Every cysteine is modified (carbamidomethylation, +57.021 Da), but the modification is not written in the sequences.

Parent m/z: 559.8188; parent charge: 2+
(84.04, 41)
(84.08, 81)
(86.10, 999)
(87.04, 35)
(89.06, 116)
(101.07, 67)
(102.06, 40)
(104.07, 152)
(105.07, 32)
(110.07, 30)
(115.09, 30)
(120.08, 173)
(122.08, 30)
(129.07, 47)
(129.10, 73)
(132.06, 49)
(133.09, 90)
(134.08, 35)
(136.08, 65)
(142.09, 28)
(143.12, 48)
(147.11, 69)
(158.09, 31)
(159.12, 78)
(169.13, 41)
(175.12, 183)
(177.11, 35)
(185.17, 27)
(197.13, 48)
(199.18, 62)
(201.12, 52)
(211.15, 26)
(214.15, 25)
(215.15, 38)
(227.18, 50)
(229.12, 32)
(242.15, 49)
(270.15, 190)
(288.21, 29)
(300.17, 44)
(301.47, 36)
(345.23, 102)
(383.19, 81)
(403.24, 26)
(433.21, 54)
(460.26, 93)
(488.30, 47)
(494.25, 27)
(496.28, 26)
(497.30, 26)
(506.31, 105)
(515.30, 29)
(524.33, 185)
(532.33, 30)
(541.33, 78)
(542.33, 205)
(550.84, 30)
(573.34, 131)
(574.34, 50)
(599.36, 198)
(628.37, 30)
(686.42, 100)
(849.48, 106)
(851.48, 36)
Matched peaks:
y1	175.12
y3	345.23
y4	460.26
y5	573.34
y6	686.42
y7	849.48
b1	142.09
b2	270.15
b3	433.21
y1-NH3	158.09
a2	242.15
int LI-CO	199.18
int ID-CO	201.12
int LI	227.18
int ID	229.12
imm(Q-NH3)	84.04
imm(L/I)	86.10
imm(Q)	101.07
imm(Y)	136.08
Best match: (+27.99)-LQYLIDLGR, 90%
Precursor mass error: +8.8 ppm; Share of listed intensity explained: 47%; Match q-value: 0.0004; Organism: Homo sapiens; Precursor neutral mass: 1117.623 Da; Stretches of unproven order: L7-G8

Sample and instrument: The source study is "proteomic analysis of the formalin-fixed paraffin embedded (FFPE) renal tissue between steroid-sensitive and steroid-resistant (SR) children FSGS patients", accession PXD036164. This sample is of Homo sapiens origin. Conditions of this sample: material: kidney biopsy, formalin-fixed paraffin-embedded; clinical group: focal segmental glomerulosclerosis (children). The proteins had been digested by trypsin. Instrument used: Q Exactive HF. Fragmentation used: HCD.